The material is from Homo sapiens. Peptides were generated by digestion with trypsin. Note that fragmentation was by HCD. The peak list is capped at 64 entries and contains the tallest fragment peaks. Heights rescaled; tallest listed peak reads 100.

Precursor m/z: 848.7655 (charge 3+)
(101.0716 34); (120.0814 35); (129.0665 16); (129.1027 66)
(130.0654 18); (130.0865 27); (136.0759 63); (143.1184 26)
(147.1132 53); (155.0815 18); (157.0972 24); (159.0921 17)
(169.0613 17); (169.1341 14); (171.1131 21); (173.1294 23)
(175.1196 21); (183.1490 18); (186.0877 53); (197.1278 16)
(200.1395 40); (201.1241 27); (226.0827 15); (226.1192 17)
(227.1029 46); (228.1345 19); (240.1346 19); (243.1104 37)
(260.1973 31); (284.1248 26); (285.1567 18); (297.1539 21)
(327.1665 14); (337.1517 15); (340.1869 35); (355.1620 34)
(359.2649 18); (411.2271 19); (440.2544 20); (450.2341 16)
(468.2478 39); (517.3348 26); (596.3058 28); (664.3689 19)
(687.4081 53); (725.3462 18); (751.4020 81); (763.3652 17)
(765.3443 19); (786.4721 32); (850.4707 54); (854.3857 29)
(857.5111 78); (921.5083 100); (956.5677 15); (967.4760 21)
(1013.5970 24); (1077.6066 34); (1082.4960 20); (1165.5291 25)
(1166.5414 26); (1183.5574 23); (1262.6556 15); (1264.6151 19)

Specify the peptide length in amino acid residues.
25 amino acid residues.

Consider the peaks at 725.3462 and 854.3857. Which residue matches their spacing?
Subtraction gives 129.0395, which matches the residue mass of glutamate (E) (129.0426).

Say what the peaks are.
147.1132 y1 +K, 260.1973 y2 +L, 359.2649 y3 +V, 517.3348 y5 +GT, 664.3689 y6 +M(+15.99), 751.4020 y7 +S, 850.4707 y8 +V, 921.5083 y9 +A, 1077.6066 y11 +GV, 129.0665 b2 +AG, 226.1192 b3 +P, 355.1620 b4 +E, 468.2478 b5 +L, 596.3058 b6 +Q, 725.3462 b7 +E, 854.3857 b8 +E, 967.4760 b9 +L, 1082.4960 b10 +D, 1183.5574 b11 +T, 129.1027 y1-H2O, 130.0865 y1-NH3, 687.4081 y7-CH4SO, 786.4721 y8-CH4SO, 857.5111 y9-CH4SO, 1013.5970 y11-CH4SO, 337.1517 b4-H2O, 450.2341 b5-H2O, 1165.5291 b11-H2O, 1264.6151 b12-H2O, 101.0716 a2, 327.1665 a4, 440.2544 a5, 143.1184 int(VA-CO), 155.0815 int(GP), 157.0972 int(VG), 171.1131 int(VA), 173.1294 int(TV-CO), 186.0877 int(GQ), 201.1241 int(TV), 227.1029 int(PE), 228.1345 int(GVA), 243.1104 int(GQG), 284.1248 int(GPE), 285.1567 int(VGQ), 340.1869 int(PEL), 1166.5414 b11-H2O isotope

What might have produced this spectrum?
AGPELQEELDTVGQGVAVSM(+15.99)GTVLK
Est. probability: 99%